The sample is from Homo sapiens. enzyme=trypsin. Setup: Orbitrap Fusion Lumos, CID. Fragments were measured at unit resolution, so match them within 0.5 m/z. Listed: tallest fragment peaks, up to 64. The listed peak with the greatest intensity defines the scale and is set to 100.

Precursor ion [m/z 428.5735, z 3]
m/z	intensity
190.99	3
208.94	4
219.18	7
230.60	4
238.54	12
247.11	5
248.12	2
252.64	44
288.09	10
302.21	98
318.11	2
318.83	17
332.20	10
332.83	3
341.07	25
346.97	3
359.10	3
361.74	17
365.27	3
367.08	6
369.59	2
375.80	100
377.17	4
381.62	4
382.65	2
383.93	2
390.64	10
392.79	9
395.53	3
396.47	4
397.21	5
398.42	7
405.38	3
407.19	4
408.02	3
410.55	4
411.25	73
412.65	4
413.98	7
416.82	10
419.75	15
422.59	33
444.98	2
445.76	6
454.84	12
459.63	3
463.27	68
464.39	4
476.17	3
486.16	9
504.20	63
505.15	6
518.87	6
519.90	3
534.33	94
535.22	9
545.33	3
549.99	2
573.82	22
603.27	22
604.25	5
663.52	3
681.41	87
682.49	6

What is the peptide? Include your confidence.
- HGATHVFASK[TMT6plex]	almost certain

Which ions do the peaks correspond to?
b5(2+) 252.64
b6(2+) 302.21
b7(2+) 375.80
y5(2+) 390.64
b8(2+) 411.25
parent-H2O(3+) 422.59
b9(2+) 454.84
y2 463.27
y2 isotope 464.39
b5-H2O 486.16
b5 504.20
b5 isotope 505.15
y3 534.33
y3 isotope 535.22
y8(2+) 545.33
y9(2+) 573.82
b6 603.27
b6 isotope 604.25
y4 681.41
y4 isotope 682.49

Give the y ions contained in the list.
y2, y3, y4, y5, y8 and y9.

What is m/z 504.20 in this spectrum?
The peak at m/z 504.20 comes from b5, that is, the first 5 residues (HGATH), charge 1+.

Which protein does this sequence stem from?
SWI/SNF-related matrix-associated actin-dependent regulator of chromatin subfamily A member 5 (SMARCA5, O60264), residues 656 to 665 (other genes whose proteins hold it: 1).